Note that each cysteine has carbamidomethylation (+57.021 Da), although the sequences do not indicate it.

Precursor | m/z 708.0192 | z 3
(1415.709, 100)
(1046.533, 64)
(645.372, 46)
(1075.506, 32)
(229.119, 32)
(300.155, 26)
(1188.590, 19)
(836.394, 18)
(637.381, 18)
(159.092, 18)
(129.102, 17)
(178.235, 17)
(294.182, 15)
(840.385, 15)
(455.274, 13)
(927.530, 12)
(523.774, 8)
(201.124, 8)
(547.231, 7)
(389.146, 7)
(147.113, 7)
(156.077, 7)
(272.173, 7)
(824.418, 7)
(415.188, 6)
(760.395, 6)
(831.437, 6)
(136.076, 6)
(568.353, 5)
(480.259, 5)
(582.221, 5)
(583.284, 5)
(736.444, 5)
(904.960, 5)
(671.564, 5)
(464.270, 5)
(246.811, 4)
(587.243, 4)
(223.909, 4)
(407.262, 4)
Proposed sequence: GELTATNLFESQTIFADHK
Assignment confidence: fairly confident, 90%
Chemical formula: C94H144N24O32
Mass error: -1.0 ppm
Explained intensity: 22%
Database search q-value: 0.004
Protein: Nucleoporin SEH1 (LOC113505304, A0A7E5WSG7)
Species: Trichoplusia ni
Precursor neutral mass: 2121.036 Da
Fragment annotation: 129.10 [y1-H2O], 147.11 [y1], 300.16 [b3], 480.26 [y8(2+)], 523.77 [y9(2+)], 831.44 [y7], 1046.53 [y9]

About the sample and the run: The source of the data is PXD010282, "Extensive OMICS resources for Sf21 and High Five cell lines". Species listed for the study: Spodoptera frugiperda and Trichoplusia ni. Sample details: strain: High Five; material: cells; extract: tryptic peptides, high pH reversed-phase prefractionated; method: MaxQuant Andromeda peak list, HCD FTMS. Enzyme: trypsin. Fragment peaks have been charge-reduced to 1+ wherever their charge could be determined.